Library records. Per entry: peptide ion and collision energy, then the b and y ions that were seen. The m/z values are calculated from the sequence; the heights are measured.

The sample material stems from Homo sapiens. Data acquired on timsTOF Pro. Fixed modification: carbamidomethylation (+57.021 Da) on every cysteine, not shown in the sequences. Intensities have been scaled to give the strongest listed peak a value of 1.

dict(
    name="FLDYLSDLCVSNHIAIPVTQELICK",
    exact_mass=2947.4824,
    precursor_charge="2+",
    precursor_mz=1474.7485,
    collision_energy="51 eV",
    masses=[739.3661, 1087.5817, 662.3542, 420.2275, 790.4128, 376.1867, 652.3341, 854.3931, 967.4771, 533.3116],
    heights=[1.000, 0.952, 0.871, 0.613, 0.516, 0.500, 0.371, 0.177, 0.177, 0.161],
    ion=["b6", "y9", "y5", "y3", "y6", "b3", "b5", "b7", "b8", "y4"]
)

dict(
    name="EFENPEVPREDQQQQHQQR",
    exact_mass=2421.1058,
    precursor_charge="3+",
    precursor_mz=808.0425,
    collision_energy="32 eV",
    masses=[951.9619, 520.2038, 952.4708, 1073.5046, 1008.9833, 845.3676, 789.3800, 903.4355, 406.1609, 824.4122, 277.1183, 568.2950, 838.9142],
    heights=[1.000, 0.820, 0.530, 0.500, 0.470, 0.350, 0.320, 0.250, 0.230, 0.220, 0.130, 0.120, 0.110],
    ion=["y15²⁺", "b4", "y7", "y17²⁺", "y16²⁺", "b7", "y12²⁺", "y14²⁺", "b3", "y6", "b2", "y4", "y13²⁺"]
)

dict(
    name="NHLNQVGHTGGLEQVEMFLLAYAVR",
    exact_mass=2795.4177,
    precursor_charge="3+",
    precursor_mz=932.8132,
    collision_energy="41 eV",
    masses=[898.4742, 679.3340, 805.4930, 792.8975, 692.4090, 841.4528, 1083.6019, 508.2878, 743.3633, 614.8127, 365.1932, 579.3250, 252.1091, 345.2245, 922.9390, 1145.0759],
    heights=[1.000, 0.887, 0.859, 0.789, 0.774, 0.761, 0.732, 0.648, 0.634, 0.591, 0.465, 0.451, 0.366, 0.338, 0.324, 0.282],
    ion=["y16²⁺", "b13²⁺", "y7", "b15²⁺", "y6", "y14²⁺", "y9", "y4", "b14²⁺", "b12²⁺", "b3", "y5", "b2", "y3", "b17²⁺", "b21²⁺"]
)

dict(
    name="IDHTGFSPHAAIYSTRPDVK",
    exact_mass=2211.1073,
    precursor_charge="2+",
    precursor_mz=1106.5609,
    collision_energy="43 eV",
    masses=[965.5051, 671.3148, 758.3468, 1149.6262, 467.2249, 1220.6633, 1247.6167],
    heights=[1.000, 0.648, 0.571, 0.264, 0.231, 0.121, 0.110],
    ion=["y8", "b6", "b7", "y10", "b4", "y11", "b12"]
)

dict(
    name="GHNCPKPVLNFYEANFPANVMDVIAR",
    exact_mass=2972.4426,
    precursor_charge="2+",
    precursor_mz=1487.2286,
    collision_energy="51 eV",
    masses=[458.3085, 694.3090, 566.2140, 1417.7256, 359.2401, 791.3617],
    heights=[1.000, 0.640, 0.307, 0.280, 0.173, 0.133],
    ion=["y4", "b6", "b5", "y13", "y3", "b7"]
)

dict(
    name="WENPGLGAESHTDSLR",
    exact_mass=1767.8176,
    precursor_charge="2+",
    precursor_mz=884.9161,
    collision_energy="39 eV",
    masses=[316.1292, 1072.5018, 728.3686, 490.2620, 697.3304, 1339.6600, 430.1721, 591.3097, 944.4432, 1242.6073, 375.2350, 584.2463, 1394.5972, 754.3519, 1185.5858, 527.2249, 815.4006],
    heights=[1.000, 0.908, 0.782, 0.667, 0.540, 0.460, 0.425, 0.414, 0.402, 0.391, 0.345, 0.333, 0.264, 0.138, 0.138, 0.126, 0.115],
    ion=["b2", "y10", "y6", "y4", "b6", "y13", "b3", "y5", "y8", "y12", "y3", "b5", "b13", "b7", "y11", "b4", "y7"]
)

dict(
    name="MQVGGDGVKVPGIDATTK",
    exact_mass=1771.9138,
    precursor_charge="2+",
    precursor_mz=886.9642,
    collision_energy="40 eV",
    masses=[802.4305, 349.2082, 420.2453, 260.1064, 744.3345, 872.4294, 971.4979, 1029.5939, 1424.7202, 1525.7679, 1185.6837, 645.2661, 901.4989, 535.2722, 416.1962, 1128.6624, 588.2446, 648.3563, 1513.8220, 359.1747, 1300.7107, 705.3777, 1238.6561],
    heights=[1.000, 0.820, 0.680, 0.590, 0.590, 0.590, 0.577, 0.577, 0.526, 0.526, 0.500, 0.474, 0.461, 0.449, 0.385, 0.372, 0.333, 0.321, 0.321, 0.295, 0.295, 0.141, 0.141],
    ion=["y8", "y3", "y4", "b2", "b8", "b9", "b10", "y10", "b15", "b16", "y12", "b7", "y9", "y5", "b4", "y11", "b6", "y6", "y16", "b3", "y13", "y7", "b13"]
)

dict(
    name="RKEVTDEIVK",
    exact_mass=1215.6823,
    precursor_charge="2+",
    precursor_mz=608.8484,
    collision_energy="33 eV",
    masses=[858.4316, 729.3890, 971.5156, 359.2653, 1070.5841, 488.3079, 704.3825, 603.3348, 932.4935, 803.4509, 246.1812, 414.2459, 614.3621, 1060.5885, 513.3143],
    heights=[1.000, 0.725, 0.503, 0.339, 0.316, 0.310, 0.304, 0.275, 0.234, 0.222, 0.158, 0.146, 0.146, 0.129, 0.076],
    ion=["b7", "b6", "b8", "y3", "b9", "y4", "y6", "y5", "y8", "y7", "y2", "b3", "b5", "y9", "b4"]
)

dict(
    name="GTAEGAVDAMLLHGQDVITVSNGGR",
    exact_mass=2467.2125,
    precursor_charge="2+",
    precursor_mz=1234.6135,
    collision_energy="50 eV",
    masses=[359.1561, 490.2368, 902.5054, 903.3876, 1202.6124, 487.2147, 586.2831, 690.3529, 1266.6147, 772.3472, 803.4370],
    heights=[1.000, 0.946, 0.839, 0.696, 0.661, 0.643, 0.500, 0.375, 0.357, 0.286, 0.179],
    ion=["b4", "y5", "y9", "b10", "y12", "b6", "b7", "y7", "b13", "b9", "y8"]
)

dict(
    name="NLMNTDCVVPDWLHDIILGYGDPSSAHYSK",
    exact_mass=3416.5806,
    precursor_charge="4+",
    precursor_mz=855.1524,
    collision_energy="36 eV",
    masses=[634.7808, 438.7141, 876.4210, 1048.4694, 473.2177, 1018.9821, 691.3228, 605.3042, 228.1343, 397.2082, 359.1747, 1211.5327, 948.3914, 848.3845, 496.2276, 574.2654, 779.3682, 1235.6055, 1381.6383, 1080.0315, 692.3362, 991.4479, 534.2671, 1047.4598, 689.2923, 962.4400, 606.2700, 804.4069, 747.8648, 1075.5240, 1268.5542, 524.7383, 1422.6685, 930.4498, 1137.5449, 1186.0713],
    heights=[1.000, 0.951, 0.861, 0.703, 0.653, 0.634, 0.624, 0.584, 0.564, 0.564, 0.555, 0.485, 0.475, 0.465, 0.436, 0.386, 0.386, 0.386, 0.386, 0.376, 0.356, 0.346, 0.297, 0.277, 0.257, 0.257, 0.248, 0.248, 0.238, 0.228, 0.228, 0.129, 0.119, 0.099, 0.099, 0.099],
    ion=["y12²⁺", "y8²⁺", "y8", "y10", "b4", "b17²⁺", "y13²⁺", "y5", "b2", "y3", "b3", "y11", "b8", "b14²⁺", "y9²⁺", "b5", "y7", "y22²⁺", "y13", "y19²⁺", "y6", "y9", "y4", "b9", "b6", "b16²⁺", "y11²⁺", "y15²⁺", "y14²⁺", "b18²⁺", "y12", "y10²⁺", "y25²⁺", "y17²⁺", "y20²⁺", "y21²⁺"]
)

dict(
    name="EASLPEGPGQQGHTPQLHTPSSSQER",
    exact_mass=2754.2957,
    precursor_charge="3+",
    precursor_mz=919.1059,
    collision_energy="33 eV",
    masses=[1036.4989, 831.4031, 1178.0573, 1065.0095, 401.2031, 987.9725, 288.1190, 1278.1154, 1366.6710, 790.3690, 864.4210, 932.9504, 983.4743, 627.2985, 684.3199, 1129.5309],
    heights=[1.000, 0.973, 0.784, 0.729, 0.648, 0.622, 0.581, 0.567, 0.432, 0.365, 0.351, 0.311, 0.311, 0.284, 0.270, 0.135],
    ion=["y19²⁺", "y15²⁺", "y22²⁺", "y20²⁺", "b4", "y18²⁺", "b3", "y24²⁺", "y12", "y7", "b17²⁺", "b18²⁺", "b19²⁺", "b6", "b7", "y21²⁺"]
)